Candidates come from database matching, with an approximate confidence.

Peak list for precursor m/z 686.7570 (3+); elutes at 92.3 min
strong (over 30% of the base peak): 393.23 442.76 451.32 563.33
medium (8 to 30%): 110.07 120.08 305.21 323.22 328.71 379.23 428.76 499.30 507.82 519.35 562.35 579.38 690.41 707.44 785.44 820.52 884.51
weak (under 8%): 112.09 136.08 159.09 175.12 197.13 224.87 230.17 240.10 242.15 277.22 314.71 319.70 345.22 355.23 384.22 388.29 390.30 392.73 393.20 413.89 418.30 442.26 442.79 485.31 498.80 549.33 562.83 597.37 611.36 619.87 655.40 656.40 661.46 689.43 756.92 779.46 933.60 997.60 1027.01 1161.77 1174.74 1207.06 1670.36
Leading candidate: [TMTpro]-LTHEVLQLIQQK[TMTpro], probability 99%
PTMs: a TMTpro tag on the N-terminus and a TMTpro tag on K12
Elemental formula: C81[13C]14H162N20[15N]4O25
Source protein: Hemicentin-1 (HMCN1, Q96RW7)
Position in protein: 152-163
Taxon: Homo sapiens
Precursor neutral mass: 2057.249 Da
Peak annotations: 451.32 is y1, 579.38 is y2, 707.44 is y3, 820.52 is y4, 933.60 is y5, 1174.74 is y7, 418.30 is b1, 519.35 is b2, 656.40 is b3, 328.71 is b3++, 785.44 is b4, 393.23 is b4++, 884.51 is b5, 442.76 is b5++, 997.60 is b6, 499.30 is b6++, 563.33 is b7++, 619.87 is b8++, 562.35 is y2-NH3, 689.43 is y3-H2O, 690.41 is y3-NH3, 319.70 is b3-H2O++, 384.22 is b4-H2O++, 611.36 is b8-NH3++, 390.30 is a1, 242.15 is internal LQ, 355.23 is internal LQL, 110.07 is imm(H), 305.21 is intact tag

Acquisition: Derived from Homo sapiens. Protease for the digest: trypsin. Note that the data were acquired on Orbitrap Exploris 480 with HCD fragmentation.